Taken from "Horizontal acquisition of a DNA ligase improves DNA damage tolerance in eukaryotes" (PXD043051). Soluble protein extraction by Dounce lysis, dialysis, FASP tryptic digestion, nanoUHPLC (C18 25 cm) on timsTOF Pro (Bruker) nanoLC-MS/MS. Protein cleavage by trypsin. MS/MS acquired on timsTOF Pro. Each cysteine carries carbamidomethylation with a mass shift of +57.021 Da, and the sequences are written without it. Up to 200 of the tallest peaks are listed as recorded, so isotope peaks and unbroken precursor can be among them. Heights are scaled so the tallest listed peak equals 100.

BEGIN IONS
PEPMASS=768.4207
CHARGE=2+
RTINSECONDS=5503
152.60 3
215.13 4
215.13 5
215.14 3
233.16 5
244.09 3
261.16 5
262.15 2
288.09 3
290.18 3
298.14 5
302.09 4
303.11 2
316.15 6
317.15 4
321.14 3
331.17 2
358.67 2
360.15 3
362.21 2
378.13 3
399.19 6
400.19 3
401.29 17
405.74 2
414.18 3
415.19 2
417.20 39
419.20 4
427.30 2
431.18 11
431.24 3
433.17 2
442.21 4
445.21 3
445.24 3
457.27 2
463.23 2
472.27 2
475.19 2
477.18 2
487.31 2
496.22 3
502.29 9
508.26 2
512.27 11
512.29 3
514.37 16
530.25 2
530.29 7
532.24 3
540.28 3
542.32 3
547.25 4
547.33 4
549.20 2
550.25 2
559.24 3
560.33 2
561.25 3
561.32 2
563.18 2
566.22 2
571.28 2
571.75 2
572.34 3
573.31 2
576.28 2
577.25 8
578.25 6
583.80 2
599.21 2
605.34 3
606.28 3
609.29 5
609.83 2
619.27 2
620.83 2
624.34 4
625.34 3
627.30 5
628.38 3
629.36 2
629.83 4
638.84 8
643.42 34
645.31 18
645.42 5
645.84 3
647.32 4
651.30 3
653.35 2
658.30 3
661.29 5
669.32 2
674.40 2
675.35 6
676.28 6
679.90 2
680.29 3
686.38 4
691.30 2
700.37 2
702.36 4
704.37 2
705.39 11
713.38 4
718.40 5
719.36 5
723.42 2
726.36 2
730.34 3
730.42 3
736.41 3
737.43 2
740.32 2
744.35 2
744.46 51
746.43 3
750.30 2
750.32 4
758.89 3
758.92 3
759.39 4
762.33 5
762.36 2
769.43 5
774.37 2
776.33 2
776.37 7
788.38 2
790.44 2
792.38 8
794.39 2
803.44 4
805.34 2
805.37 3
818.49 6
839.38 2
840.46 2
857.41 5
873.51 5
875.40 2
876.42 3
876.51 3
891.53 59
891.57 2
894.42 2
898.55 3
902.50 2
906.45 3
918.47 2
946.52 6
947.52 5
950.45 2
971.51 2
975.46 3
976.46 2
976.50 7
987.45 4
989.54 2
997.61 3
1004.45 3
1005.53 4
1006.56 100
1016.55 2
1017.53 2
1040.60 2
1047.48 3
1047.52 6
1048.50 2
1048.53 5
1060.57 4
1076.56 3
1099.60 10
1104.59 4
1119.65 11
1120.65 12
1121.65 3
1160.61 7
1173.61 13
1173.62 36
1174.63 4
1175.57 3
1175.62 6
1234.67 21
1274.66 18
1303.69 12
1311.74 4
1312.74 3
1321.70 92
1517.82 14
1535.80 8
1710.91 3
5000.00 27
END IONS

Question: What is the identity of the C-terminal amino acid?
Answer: Arginine, written R.

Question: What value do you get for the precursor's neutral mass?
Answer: Result 1534.827 Da; calc: (m/z − 1.00728) × 2.

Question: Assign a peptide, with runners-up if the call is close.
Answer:
#1 TISDLDFTEILLR [99%]

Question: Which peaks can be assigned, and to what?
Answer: 401.29: y3, 514.37: y4, 643.42: y5, 744.46: y6, 891.53: y7, 1006.56: y8, 1119.65: y9, 560.33: y9++, 1234.67: y10, 1321.70: y11, 215.14: b2, 417.20: b4, 530.29: b5, 645.31: b6, 792.38: b7, 873.51: y7-H2O, 989.54: y8-NH3, 1303.69: y11-H2O, 399.19: b4-H2O, 512.27: b5-H2O, 627.30: b6-H2O, 774.37: b7-H2O, 875.40: b8-H2O, 1004.45: b9-H2O, 502.29: a5, 298.14: int. ISD-H2O, 316.15: int. ISD, 431.18: int. SDLD, 457.27: int. TEIL, 400.19: b4-H2O isotope, 1120.65: y9 isotope, 1121.65: y9 2nd isotope
Likely also present: LFTPEEISAMVLGK (2+, m/z 767.92): 261.16: b2, 362.21: b3, 547.33: y5, 705.39: y7, 818.49: y8, 947.52: y9, 1076.56: y10, 1173.62: y11, 1274.66: y12